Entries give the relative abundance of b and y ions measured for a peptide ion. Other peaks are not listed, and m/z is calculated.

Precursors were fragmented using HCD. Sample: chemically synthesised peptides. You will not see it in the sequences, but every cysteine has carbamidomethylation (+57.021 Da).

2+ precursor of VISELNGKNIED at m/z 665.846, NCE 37
134.045	280	y1
213.160	999	b2
263.087	140	y2
300.192	140	b3
376.171	10	y3
429.234	180	b4
490.214	50	y4
618.309	160	y5
675.331	290	y6
713.383	20	b7
789.374	220	y7
841.478	40	b8
902.458	140	y8
955.521	210	b9
1031.500	30	y9
1068.605	40	b10
1118.532	180	y10

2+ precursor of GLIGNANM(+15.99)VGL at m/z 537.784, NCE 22
132.102	935	y1
171.113	193	b2
189.123	999	y2
284.197	258	b3
288.192	290	y3
341.218	129	b4
435.227	193	y4
549.270	226	y5
787.377	322	b8
791.372	387	y8
886.445	548	b9
943.467	709	b10

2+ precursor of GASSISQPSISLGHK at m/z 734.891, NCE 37
129.066	150	b2
147.113	50	y1
216.098	160	b3
284.172	180	y2
303.130	70	b4
341.193	260	y3
416.214	50	b5
419.743	30	y8++
454.277	140	y4
503.246	10	b6
541.309	310	y5
654.393	50	y6
741.425	80	y7
838.478	999	y8
966.537	10	y9
1053.569	410	y10
1166.653	40	y11
1253.685	10	y12

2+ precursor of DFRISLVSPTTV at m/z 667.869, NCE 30
118.086	60	y1
219.134	729	y2
320.182	70	y3
416.240	20	b7++
417.234	669	y4
419.204	70	b3
459.756	80	b8++
504.266	390	y5
508.282	50	b9++
532.288	40	b4
558.806	30	b10++
619.320	70	b5
732.404	170	b6
831.472	829	b7
918.504	999	b8
1116.605	240	b10
1217.652	30	b11

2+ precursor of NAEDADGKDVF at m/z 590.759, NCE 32
166.086	959	y1
186.087	999	b2
265.155	80	y2
315.130	509	b3
430.157	150	b4
458.686	50	b9++
501.194	50	b5
508.277	120	y4
565.298	400	y5
680.325	330	y6
751.362	290	y7
801.337	50	b8
866.389	559	y8
916.364	659	b9
995.432	390	y9
1015.433	200	b10
1066.469	60	y10

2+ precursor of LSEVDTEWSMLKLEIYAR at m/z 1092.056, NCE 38
175.119	360	y1
201.123	370	b2
246.156	120	y2
330.166	320	b3
409.219	270	y3
429.234	40	b4
522.303	430	y4
612.344	40	y10++
645.309	30	b6
651.346	320	y5
705.384	40	y11++
764.430	509	y6
820.429	40	y13++
892.525	559	y7
1005.609	589	y8
1136.650	529	y9
1223.682	999	y10
1409.761	709	y11
1538.804	190	y12
1639.851	50	y13
1754.878	90	y14

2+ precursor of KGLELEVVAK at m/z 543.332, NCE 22
147.113	659	y1
186.124	140	b2
218.150	779	y2
299.208	140	b3
317.218	200	y3
416.287	220	y4
428.250	120	b4
434.761	140	b8++
541.334	40	b5
545.329	60	y5
658.413	140	y6
670.377	120	b6
769.445	160	b7
787.456	100	y7
868.514	340	b8
900.540	320	y8
939.551	400	b9
957.562	999	y9

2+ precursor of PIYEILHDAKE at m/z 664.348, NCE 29
148.060	20	y1
211.144	669	b2
276.155	180	y2
347.193	230	y3
374.207	160	b3
462.219	130	y4
491.256	110	b8++
503.250	280	b4
526.774	80	b9++
559.280	190	y9++
590.822	340	b10++
599.278	280	y5
615.822	100	y10++
616.334	260	b5
712.362	320	y6
729.418	110	b6
825.446	200	y7
866.477	40	b7
954.489	250	y8
981.504	210	b8
1052.541	200	b9
1117.552	999	y9
1230.636	160	y10

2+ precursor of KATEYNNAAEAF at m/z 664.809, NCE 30
166.086	999	y1
200.139	50	b2
237.123	709	y2
301.187	30	b3
354.172	30	b6++
366.166	30	y3
411.193	330	b7++
430.230	70	b4
437.203	40	y4
446.712	509	b8++
482.230	170	b9++
546.751	80	b10++
593.293	100	b5
707.336	100	b6
821.379	290	b7
892.416	450	b8
963.453	470	b9
1092.496	579	b10
1163.533	200	b11

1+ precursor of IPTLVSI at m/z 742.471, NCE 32
211.144	140	b2
219.134	80	y2
312.192	999	b3
318.202	30	y3
425.276	719	b4
431.286	20	y4
524.344	500	b5
611.376	150	b6
629.387	160	y6

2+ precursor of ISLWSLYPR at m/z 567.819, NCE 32
175.119	40	y1
201.123	220	b2
272.172	240	y2
314.207	30	b3
411.219	30	y6++
435.235	190	y3
500.287	40	b4
548.319	200	y4
587.319	20	b5
635.351	999	y5
821.430	869	y6
934.515	310	y7
1021.547	430	y8

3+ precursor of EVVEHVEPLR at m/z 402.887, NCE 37
175.119	699	y1
193.132	30	y3++
229.118	90	b2
288.203	999	y2
375.716	350	y6++
385.256	689	y3
440.238	30	y7++
489.772	30	y8++
514.298	430	y4
594.288	10	b5
613.367	659	y5
750.426	140	y6
879.468	20	y7

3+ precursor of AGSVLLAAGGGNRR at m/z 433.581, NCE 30
129.066	70	b2
175.119	50	y1
216.098	80	b3
308.667	30	y6++
315.166	20	b4
344.186	70	y7++
379.704	360	y8++
428.250	20	b5
436.246	649	y9++
492.789	999	y10++
542.323	200	y11++
585.839	230	y12++
614.349	270	y13++
616.327	30	y6
687.365	40	y7
758.402	50	y8
871.486	10	y9

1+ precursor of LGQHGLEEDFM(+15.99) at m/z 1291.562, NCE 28
166.053	40	y1
299.171	30	b3
313.122	70	y2
428.149	30	y3
436.230	410	b4
493.252	340	b5
557.191	20	y4
606.336	689	b6
686.234	30	y5
735.378	679	b7
799.318	20	y6
856.339	140	y7
864.421	609	b8
979.448	999	b9
993.398	410	y8
1121.457	40	y9
1126.516	739	b10
1178.478	70	y10